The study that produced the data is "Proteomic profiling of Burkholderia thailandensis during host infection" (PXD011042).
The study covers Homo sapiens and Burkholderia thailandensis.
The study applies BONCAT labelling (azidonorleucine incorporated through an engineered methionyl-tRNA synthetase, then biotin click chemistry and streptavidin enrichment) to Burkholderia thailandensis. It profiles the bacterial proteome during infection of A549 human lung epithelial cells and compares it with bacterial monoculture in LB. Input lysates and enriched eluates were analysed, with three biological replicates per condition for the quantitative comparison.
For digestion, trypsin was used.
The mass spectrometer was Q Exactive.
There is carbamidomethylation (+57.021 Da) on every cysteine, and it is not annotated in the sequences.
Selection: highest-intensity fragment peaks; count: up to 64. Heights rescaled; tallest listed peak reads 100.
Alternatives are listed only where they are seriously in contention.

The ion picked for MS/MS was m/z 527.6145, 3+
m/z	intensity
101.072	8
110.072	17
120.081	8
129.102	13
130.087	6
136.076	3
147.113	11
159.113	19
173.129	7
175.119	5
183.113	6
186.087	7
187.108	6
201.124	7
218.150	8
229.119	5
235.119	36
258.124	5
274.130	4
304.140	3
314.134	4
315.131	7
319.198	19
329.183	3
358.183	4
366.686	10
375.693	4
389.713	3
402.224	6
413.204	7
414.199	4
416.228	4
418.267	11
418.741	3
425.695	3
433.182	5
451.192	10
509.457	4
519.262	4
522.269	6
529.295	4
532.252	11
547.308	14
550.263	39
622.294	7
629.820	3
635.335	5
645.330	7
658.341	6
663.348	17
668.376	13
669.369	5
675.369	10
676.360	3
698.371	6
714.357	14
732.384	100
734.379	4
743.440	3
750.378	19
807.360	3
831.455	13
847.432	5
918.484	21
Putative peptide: HPSEVLSVGQEVTAK, probability 99%
PTMs: none
Chemical formula: C68H113N19O24
Share of listed intensity explained: 79%
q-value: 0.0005
Taxon: Burkholderia thailandensis
Neutral mass: 1579.822 Da
Peak assignments:
101.072	8	immonium Q
110.072	17	immonium H
120.081	8	unassigned
129.102	13	y1-H2O+
130.087	6	y1-NH3+
136.076	3	unassigned
147.113	11	y1+
159.113	19	internal-SV-CO
173.129	7	unassigned
175.119	5	unassigned
183.113	6	unassigned
186.087	7	internal-GQ
187.108	6	internal-SV
201.124	7	y2-NH3+
218.150	8	y2+
229.119	5	internal-EV
235.119	36	b2+
258.124	5	unassigned
274.130	4	unassigned
304.140	3	b3-H2O+
314.134	4	internal-PSE
315.131	7	internal-GQE
319.198	19	y3+
329.183	3	y6-H2O++
358.183	4	y7-NH3++
366.686	10	b7-H2O++
375.693	4	b7++
389.713	3	unassigned
402.224	6	unassigned
413.204	7	internal-PSEV
414.199	4	internal-VGQE
416.228	4	y8++
418.267	11	y4+
418.741	3	unassigned
425.695	3	unassigned
433.182	5	b4-H2O+
451.192	10	b4+
509.457	4	unassigned
519.262	4	unassigned
522.269	6	a5+
529.295	4	y5-H2O+
532.252	11	b5-H2O+
547.308	14	y5+
550.263	39	b5+
622.294	7	unassigned
629.820	3	unassigned
635.335	5	unassigned
645.330	7	b6-H2O+
658.341	6	y6-NH3+
663.348	17	b6+
668.376	13	unassigned
669.369	5	unassigned
675.369	10	y6+
676.360	3	unassigned
698.371	6	unassigned
714.357	14	unassigned
732.384	100	y7+
734.379	4	unassigned
743.440	3	unassigned
750.378	19	b7+
807.360	3	unassigned
831.455	13	y8+
847.432	5	unassigned
918.484	21	y9+